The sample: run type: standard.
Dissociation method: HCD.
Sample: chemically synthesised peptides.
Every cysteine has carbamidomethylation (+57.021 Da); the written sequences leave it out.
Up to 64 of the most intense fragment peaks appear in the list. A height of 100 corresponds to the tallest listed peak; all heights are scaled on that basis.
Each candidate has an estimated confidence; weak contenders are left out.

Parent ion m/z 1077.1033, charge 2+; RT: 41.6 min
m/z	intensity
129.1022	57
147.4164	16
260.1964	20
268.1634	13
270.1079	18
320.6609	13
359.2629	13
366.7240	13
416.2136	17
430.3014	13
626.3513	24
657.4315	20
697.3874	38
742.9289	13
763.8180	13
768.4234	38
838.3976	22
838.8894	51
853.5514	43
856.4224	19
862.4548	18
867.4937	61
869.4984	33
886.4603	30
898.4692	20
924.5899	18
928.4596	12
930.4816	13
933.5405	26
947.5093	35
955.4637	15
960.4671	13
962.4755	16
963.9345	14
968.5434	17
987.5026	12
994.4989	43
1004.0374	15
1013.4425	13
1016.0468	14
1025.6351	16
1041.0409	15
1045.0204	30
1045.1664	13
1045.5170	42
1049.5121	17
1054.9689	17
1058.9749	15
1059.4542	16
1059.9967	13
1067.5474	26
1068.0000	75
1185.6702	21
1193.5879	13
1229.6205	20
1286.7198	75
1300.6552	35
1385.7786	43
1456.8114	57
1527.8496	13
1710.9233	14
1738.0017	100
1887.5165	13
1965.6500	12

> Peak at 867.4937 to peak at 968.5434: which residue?
The two peaks differ by 101.0497; this matches threonine (T), residue mass 101.0477.

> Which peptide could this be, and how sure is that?
1. ASEKPLAAVTCTAPVNIAVIK [0.99]

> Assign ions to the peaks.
{"129.1022": "y1-H2O", "260.1964": "y2", "268.1634": "int(APV)", "270.1079": "b3-H2O", "359.2629": "y3", "416.2136": "b4", "430.3014": "y4", "626.3513": "b6", "657.4315": "y6", "697.3874": "b7", "768.4234": "b8", "853.5514": "y8", "862.4548": "b17^2+", "867.4937": "b9", "869.4984": "y17^2+", "924.5899": "y9", "933.5405": "y18^2+", "947.5093": "b19^2+", "968.5434": "b10", "1025.6351": "y10", "1185.6702": "y11", "1229.6205": "b12", "1286.7198": "y12", "1300.6552": "b13", "1385.7786": "y13", "1456.8114": "y14", "1527.8496": "y15", "1738.0017": "y17"}

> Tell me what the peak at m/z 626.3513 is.
You are looking at b6 at m/z 626.3513, which corresponds to the first 6 residues (ASEKPL), charge 1+.

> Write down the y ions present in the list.
y2, y3, y4, y6, y8, y9, y10, y11, y12, y13, y14, y15, y17 and y18.